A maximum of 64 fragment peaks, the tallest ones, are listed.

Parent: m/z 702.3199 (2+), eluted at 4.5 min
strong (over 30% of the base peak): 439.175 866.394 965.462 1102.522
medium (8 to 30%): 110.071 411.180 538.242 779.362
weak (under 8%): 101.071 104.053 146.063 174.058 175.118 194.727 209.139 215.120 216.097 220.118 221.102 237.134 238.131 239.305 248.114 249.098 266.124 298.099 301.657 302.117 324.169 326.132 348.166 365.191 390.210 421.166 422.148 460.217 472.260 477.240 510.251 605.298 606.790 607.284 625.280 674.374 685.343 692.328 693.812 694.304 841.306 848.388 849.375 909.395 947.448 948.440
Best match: (ac)-MQHVSSSQSSQR
How sure: 99%
Modified residues: acetylation on the N-terminus; Chemical formula: C54H90N20O22S; Monoisotopic mass: 1402.6259 Da; Mass error: -0.5 ppm; Intensity explained: 92%; Neutral mass: 1402.625 Da; Order not shown by the fragments: S10-Q11
Peak assignments:
y1	175.12
y3	390.21
y4	477.24
y5	605.30
y6	692.33
y7	779.36
y8	866.39
y9	965.46
y10	1102.52
b1	174.06
b2	302.12
b3	439.18
b4	538.24
b5	625.28
y4-17	460.22
y8-18	848.39
y8-17	849.38
y9-18	947.45
y9-17	948.44
y11-18(2+)	606.79
y11-17(2+)	607.28
b3-18	421.17
b3-17	422.15
a1	146.06
a3	411.18
a4	510.25
precursor-17(2+)	693.81
int. HV-28	209.14
int. SQ	216.10
int. HV	237.13
int. QH-28	238.13
int. QH	266.12
int. QHV	365.19
immonium Q	101.07
immonium M	104.05
immonium H	110.07

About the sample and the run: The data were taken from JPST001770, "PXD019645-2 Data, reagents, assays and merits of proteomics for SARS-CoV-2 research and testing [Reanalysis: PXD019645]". Digestion enzyme: trypsin. Measured on Orbitrap Fusion Lumos.